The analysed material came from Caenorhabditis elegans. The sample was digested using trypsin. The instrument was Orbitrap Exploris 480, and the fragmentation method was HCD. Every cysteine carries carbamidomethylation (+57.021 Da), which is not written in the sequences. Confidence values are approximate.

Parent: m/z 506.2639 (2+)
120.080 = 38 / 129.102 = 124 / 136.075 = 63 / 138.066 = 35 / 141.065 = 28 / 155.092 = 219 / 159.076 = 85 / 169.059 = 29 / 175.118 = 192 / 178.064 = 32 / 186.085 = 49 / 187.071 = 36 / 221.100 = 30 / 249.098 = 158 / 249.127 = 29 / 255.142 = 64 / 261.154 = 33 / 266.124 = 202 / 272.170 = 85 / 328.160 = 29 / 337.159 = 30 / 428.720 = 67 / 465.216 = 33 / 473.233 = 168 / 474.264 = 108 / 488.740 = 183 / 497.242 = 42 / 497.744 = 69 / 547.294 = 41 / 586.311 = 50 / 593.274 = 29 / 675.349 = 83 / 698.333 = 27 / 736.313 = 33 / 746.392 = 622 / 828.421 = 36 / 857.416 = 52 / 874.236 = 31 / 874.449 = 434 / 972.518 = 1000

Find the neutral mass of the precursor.
Evaluating 2 × (m/z − 1.00728) gives 1010.513 Da.

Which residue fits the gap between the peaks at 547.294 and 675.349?
The two peaks differ by 128.055; this matches glutamine (Q), residue mass 128.059.

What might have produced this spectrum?
HQAQQFPR - strong

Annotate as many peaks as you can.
[(120.080, "F immonium"), (175.118, "y1"), (249.098, "b2-NH3"), (255.142, "y2-NH3"), (266.124, "b2"), (272.170, "y2"), (328.160, "int(QAQ)"), (337.159, "b3"), (465.216, "b4"), (497.242, "precursor-H2O²⁺"), (497.744, "precursor-NH3²⁺"), (547.294, "y4"), (593.274, "b5"), (675.349, "y5"), (746.392, "y6"), (857.416, "y7-NH3"), (874.449, "y7")]

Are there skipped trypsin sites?
None were missed.

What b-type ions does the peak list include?
b2, b3, b4 and b5.

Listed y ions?
y1, y2, y4, y5, y6 and y7.